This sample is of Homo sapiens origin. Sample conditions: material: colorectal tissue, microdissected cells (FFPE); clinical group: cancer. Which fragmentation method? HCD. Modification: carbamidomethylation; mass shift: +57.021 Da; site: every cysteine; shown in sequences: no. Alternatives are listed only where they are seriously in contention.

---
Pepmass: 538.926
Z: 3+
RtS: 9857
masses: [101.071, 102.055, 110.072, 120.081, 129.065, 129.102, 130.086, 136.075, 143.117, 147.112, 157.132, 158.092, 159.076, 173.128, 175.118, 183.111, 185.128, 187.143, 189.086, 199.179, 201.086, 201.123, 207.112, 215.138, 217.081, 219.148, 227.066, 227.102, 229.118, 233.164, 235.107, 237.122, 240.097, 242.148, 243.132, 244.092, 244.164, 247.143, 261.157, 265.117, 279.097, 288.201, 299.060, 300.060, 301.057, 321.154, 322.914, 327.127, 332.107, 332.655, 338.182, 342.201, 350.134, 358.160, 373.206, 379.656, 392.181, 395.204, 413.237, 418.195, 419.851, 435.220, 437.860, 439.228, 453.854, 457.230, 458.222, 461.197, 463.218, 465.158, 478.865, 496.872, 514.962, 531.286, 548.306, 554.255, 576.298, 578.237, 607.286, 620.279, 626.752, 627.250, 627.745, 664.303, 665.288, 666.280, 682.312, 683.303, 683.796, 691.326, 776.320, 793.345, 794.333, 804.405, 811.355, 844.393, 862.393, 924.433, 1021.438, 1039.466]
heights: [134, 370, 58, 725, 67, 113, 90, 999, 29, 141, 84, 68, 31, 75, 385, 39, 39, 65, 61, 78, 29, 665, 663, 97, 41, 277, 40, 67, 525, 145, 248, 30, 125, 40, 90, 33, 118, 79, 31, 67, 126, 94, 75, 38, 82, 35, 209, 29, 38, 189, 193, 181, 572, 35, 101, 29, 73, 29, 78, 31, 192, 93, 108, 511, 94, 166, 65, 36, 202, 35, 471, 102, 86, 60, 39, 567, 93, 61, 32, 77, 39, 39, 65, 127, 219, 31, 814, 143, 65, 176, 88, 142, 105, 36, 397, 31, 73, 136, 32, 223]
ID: AYDLLDIEQDTYR
Posterior probability: 99%
Formula: C71H107N17O26 | Monoisotopic mass: 1613.7573 Da | Intensity explained: 65% | Source protein: Syntaxin-binding protein 2 (STXBP2, Q15833) | Residues: 253-265 | Taxon: Homo sapiens | Neutral mass: 1613.756 Da | Order taken from the database: A1-Y2
Ion assignments: 101.071: imm(Q); 102.055: imm(E); 136.075: imm(Y); 158.092: y1-NH3; 175.118: y1; 189.086: DT-CO internal; 201.123: DL-CO internal; 207.112: a2; 215.138: IE-CO internal; 217.081: DT internal; 229.118: DL internal; 235.107: b2; 237.122: TY-CO internal; 243.132: IE internal; 244.092: QD internal; 265.117: TY internal; 279.097: YD internal; 321.154: y2-NH3; 332.655: y5-H2O^2; 338.182: y2; 342.201: DLL internal; 350.134: b3; 358.160: DIE internal; 392.181: YDL internal; 435.220: a4; 439.228: y3; 457.230: DLLD internal; 463.218: b4; 548.306: a5; 554.255: y4; 576.298: b5; 664.303: y5-H2O; 665.288: y5-NH3; 682.312: y5; 691.326: b6; 793.345: y6-H2O; 794.333: y6-NH3; 804.405: b7; 811.355: y6; 924.433: y7; 1039.466: y8